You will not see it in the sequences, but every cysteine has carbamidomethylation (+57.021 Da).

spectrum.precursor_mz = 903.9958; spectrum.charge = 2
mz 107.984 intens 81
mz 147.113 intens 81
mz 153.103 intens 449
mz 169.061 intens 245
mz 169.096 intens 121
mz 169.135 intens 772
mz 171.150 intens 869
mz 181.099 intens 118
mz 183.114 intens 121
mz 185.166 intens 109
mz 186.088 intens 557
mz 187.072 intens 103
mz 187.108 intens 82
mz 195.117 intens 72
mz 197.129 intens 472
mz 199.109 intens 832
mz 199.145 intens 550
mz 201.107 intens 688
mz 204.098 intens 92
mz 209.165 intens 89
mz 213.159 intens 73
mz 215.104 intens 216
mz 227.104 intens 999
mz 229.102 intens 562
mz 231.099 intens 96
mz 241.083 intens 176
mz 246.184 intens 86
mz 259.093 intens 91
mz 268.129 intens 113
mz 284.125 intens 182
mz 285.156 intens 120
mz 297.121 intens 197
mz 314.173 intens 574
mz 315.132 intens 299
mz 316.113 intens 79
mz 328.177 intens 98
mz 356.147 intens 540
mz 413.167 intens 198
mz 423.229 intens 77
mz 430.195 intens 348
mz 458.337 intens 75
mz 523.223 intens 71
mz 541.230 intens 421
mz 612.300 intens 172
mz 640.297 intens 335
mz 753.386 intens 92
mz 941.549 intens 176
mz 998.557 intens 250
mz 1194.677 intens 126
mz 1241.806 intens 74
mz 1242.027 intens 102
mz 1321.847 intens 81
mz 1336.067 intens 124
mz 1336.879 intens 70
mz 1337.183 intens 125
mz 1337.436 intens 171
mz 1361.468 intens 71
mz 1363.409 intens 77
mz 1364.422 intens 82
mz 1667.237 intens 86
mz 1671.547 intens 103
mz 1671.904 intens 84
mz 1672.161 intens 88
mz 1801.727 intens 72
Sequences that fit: {"VVDAPMPVPEEGQVLVK": "very likely, 90%"}
PTMs: none
Elemental formula: C81H135N19O25S
Mass error: +9.6 ppm
Intensity explained: 18%
Cleavages seen: 7 of 16
Organism: Mytilus galloprovincialis
Observed mass: 1805.977 Da
Stretches of unproven order: A4-M6, P7-V8, P9-Q13, V14-L15
Peak annotations:
mz 107.984 intens 81 <?>
mz 147.113 intens 81 <y1>
mz 153.103 intens 449 <?>
mz 169.061 intens 245 <?>
mz 169.096 intens 121 <?>
mz 169.135 intens 772 <?>
mz 171.150 intens 869 <a2>
mz 181.099 intens 118 <?>
mz 183.114 intens 121 <?>
mz 185.166 intens 109 <?>
mz 186.088 intens 557 <?>
mz 187.072 intens 103 <?>
mz 187.108 intens 82 <?>
mz 195.117 intens 72 <?>
mz 197.129 intens 472 <?>
mz 199.109 intens 832 <?>
mz 199.145 intens 550 <b2>
mz 201.107 intens 688 <?>
mz 204.098 intens 92 <?>
mz 209.165 intens 89 <?>
mz 213.159 intens 73 <?>
mz 215.104 intens 216 <?>
mz 227.104 intens 999 <?>
mz 229.102 intens 562 <?>
mz 231.099 intens 96 <?>
mz 241.083 intens 176 <?>
mz 246.184 intens 86 <y2>
mz 259.093 intens 91 <?>
mz 268.129 intens 113 <?>
mz 284.125 intens 182 <?>
mz 285.156 intens 120 <?>
mz 297.121 intens 197 <?>
mz 314.173 intens 574 <b3>
mz 315.132 intens 299 <?>
mz 316.113 intens 79 <?>
mz 328.177 intens 98 <?>
mz 356.147 intens 540 <?>
mz 413.167 intens 198 <?>
mz 423.229 intens 77 <?>
mz 430.195 intens 348 <?>
mz 458.337 intens 75 <y4>
mz 523.223 intens 71 <?>
mz 541.230 intens 421 <?>
mz 612.300 intens 172 <?>
mz 640.297 intens 335 <?>
mz 753.386 intens 92 <?>
mz 941.549 intens 176 <?>
mz 998.557 intens 250 <y9>
mz 1194.677 intens 126 <y11>
mz 1241.806 intens 74 <?>
mz 1242.027 intens 102 <?>
mz 1321.847 intens 81 <?>
mz 1336.067 intens 124 <?>
mz 1336.879 intens 70 <?>
mz 1337.183 intens 125 <?>
mz 1337.436 intens 171 <?>
mz 1361.468 intens 71 <?>
mz 1363.409 intens 77 <?>
mz 1364.422 intens 82 <?>
mz 1667.237 intens 86 <?>
mz 1671.547 intens 103 <?>
mz 1671.904 intens 84 <?>
mz 1672.161 intens 88 <?>
mz 1801.727 intens 72 <?>

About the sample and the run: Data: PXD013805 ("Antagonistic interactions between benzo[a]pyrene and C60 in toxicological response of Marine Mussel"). The sample is from Mytilus galloprovincialis. Sample details: material: digestive gland. Enzyme used for proteolysis: trypsin. Acquired on LTQ Orbitrap Velos.